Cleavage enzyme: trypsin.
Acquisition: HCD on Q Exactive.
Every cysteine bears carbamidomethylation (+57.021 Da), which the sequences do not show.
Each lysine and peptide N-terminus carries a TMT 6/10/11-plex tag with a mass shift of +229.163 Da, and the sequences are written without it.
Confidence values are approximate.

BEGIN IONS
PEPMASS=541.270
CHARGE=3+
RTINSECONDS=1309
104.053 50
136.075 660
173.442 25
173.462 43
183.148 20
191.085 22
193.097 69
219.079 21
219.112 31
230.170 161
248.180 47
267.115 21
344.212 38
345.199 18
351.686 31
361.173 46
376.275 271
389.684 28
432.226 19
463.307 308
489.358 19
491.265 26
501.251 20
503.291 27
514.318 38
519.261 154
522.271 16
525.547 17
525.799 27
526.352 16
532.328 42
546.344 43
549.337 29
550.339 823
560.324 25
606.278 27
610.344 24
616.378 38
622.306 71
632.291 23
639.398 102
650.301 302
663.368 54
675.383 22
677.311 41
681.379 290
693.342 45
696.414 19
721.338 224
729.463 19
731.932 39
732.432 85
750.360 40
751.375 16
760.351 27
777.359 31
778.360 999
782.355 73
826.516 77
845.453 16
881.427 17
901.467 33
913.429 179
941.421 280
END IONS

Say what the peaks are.
376.275 [y1 +K], 463.307 [y2 +S], 550.339 [y3 +S], 681.379 [y4 +M], 901.467 [y6 +GY], 345.199 [b1 +D], 432.226 [b2 +S], 519.261 [b3 +S], 650.301 [b4 +M], 721.338 [b5 +A], 778.360 [b6 +G], 941.421 [b7 +Y], 532.328 [y3-H2O], 663.368 [y4-H2O], 501.251 [b3-H2O], 632.291 [b4-H2O], 760.351 [b6-H2O], 491.265 [a3], 622.306 [a4], 693.342 [a5], 750.360 [a6], 913.429 [a7], 191.085 [int(SM-CO)], 219.079 [int(SM)], 104.053 [imm. M], 136.075 [imm. Y], 230.170 [intact tag]

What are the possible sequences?
DSSMAGYMSSK [0.99]